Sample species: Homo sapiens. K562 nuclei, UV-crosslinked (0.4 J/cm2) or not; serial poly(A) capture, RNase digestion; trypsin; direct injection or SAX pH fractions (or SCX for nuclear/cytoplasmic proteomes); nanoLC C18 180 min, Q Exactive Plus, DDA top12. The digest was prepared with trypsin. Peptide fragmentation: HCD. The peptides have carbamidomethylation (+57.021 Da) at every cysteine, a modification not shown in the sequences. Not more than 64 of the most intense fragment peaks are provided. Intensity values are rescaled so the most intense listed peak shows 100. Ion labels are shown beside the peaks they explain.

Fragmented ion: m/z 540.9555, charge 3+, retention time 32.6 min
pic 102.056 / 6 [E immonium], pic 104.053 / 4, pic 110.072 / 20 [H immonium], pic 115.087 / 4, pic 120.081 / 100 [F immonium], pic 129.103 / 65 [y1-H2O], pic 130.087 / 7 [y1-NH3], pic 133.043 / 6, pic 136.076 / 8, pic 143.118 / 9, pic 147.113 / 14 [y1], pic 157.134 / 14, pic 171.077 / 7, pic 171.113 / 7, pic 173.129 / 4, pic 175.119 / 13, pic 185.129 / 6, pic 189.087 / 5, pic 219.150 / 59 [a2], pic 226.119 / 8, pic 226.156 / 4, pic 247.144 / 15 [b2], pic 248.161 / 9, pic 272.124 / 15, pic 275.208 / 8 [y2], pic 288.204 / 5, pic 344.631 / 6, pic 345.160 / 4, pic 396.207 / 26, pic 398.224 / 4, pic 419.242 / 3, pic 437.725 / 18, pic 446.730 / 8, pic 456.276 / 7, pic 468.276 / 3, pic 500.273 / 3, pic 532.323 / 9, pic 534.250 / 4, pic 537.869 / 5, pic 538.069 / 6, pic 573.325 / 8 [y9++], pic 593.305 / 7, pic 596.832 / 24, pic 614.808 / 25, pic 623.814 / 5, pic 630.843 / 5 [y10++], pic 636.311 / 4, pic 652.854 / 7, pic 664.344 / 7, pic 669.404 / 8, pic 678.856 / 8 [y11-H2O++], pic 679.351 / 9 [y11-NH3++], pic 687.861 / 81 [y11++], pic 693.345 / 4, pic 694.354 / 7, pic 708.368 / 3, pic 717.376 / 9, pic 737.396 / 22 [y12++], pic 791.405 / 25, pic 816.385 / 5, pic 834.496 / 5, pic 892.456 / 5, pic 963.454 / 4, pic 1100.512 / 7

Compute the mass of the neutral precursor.
In daltons, 1619.845, from (m/z − 1.00728) × 3.

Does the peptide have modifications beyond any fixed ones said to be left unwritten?
No, there is none to report.

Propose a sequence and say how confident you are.
FVNDTLRSEFHKK [firm]

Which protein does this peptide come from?
Spliceosome-associated protein CWC15 homolog (CWC15, Q9P013), residues 210 to 222.

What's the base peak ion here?
Peak m/z 120.081 -> F immonium: the immonium ion of phenylalanine.

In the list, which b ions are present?
b2.

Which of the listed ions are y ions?
y1, y2, y9, y10, y11 and y12.